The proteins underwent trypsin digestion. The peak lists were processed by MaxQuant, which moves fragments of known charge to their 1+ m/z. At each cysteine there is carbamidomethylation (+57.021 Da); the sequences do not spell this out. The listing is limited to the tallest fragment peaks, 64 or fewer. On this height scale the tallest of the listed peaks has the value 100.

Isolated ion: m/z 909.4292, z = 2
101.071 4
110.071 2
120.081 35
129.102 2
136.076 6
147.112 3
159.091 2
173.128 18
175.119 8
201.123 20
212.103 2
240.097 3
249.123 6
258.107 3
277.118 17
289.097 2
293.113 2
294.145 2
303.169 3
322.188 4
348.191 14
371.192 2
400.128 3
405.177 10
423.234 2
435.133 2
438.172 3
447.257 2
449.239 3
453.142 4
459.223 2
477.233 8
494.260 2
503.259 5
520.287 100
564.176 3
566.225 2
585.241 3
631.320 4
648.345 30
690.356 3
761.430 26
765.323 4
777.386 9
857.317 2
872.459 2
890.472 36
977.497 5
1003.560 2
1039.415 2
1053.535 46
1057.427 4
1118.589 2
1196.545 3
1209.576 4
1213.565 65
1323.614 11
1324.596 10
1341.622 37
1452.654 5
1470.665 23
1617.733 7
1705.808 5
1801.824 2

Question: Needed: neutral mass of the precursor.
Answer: It is 1816.844 Da, since (m/z − 1.00728) × 2 gives that value.

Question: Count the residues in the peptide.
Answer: Peptide length = 14 residues.

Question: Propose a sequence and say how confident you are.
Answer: {"SLFEQCYELQPTFR": "firm, 99%"}

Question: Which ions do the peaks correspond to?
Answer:
520.29  y4
1213.57  y9
1053.54  y8
1341.62  y10
890.47  y7
120.08  immonium F
648.35  y5
761.43  y6
1470.67  y11
201.12  b2
173.13  a2
277.12  internal FE
348.19  b3
1323.61  y10-H2O
1324.60  y10-NH3
405.18  internal FEQ
175.12  y1
477.23  b4
1617.73  y12
136.08  immonium Y
249.12  internal TF
1452.65  y11-H2O
503.26  y4-NH3
322.19  y2
631.32  y5-NH3
765.32  b6
101.07  immonium Q
453.14  internal CYE
1057.43  b8
240.10  internal EQ-H2O
258.11  internal EQ
449.24  a4
1196.55  y9-NH3
1039.42  b8-H2O
872.46  y7-H2O
423.23  y3
435.13  internal CYE-H2O
566.23  internal CYEL
459.22  b4-H2O
293.11  internal YE
289.10  internal QC
371.19  internal ELQ

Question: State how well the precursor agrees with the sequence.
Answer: The calculated m/z comes out at 909.4300, for an error of -0.9 ppm.